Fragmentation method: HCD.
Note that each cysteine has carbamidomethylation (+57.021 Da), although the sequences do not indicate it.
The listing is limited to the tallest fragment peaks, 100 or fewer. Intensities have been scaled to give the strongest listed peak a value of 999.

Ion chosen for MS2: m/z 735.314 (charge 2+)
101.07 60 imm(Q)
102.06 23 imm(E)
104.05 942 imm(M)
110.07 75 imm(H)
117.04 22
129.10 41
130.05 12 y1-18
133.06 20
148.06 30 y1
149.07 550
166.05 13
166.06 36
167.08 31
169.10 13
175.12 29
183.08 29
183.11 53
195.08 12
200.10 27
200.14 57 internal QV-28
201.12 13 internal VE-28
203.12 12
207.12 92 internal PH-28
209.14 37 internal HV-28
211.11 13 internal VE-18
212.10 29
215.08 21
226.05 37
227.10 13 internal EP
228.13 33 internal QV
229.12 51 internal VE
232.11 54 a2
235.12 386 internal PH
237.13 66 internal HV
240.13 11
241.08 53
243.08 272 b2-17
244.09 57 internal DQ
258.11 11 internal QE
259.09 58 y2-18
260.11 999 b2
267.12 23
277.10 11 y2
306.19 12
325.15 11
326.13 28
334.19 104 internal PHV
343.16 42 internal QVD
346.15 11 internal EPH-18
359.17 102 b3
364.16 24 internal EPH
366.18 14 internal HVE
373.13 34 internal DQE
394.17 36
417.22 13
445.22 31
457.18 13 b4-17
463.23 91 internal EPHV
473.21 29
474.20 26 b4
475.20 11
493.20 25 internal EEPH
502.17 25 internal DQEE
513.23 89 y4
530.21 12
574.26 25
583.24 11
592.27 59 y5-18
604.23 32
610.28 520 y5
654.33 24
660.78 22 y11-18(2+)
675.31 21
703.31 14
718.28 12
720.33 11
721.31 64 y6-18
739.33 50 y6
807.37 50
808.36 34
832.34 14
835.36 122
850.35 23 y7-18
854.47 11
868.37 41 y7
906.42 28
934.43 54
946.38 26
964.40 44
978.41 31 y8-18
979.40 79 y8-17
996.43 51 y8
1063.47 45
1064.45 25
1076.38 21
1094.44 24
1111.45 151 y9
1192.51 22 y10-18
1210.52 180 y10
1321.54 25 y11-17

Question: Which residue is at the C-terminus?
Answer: Glutamate [E].

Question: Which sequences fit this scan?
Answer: MQVDQEEPHVEE - secure

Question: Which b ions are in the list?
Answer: b2, b3 and b4.

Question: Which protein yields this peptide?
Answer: Heat shock 70 kDa protein 4 (HSPA4, P34932), residues 522 to 533.

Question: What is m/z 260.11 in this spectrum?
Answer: m/z 260.11: b2, the first 2 residues (MQ), charge 1+.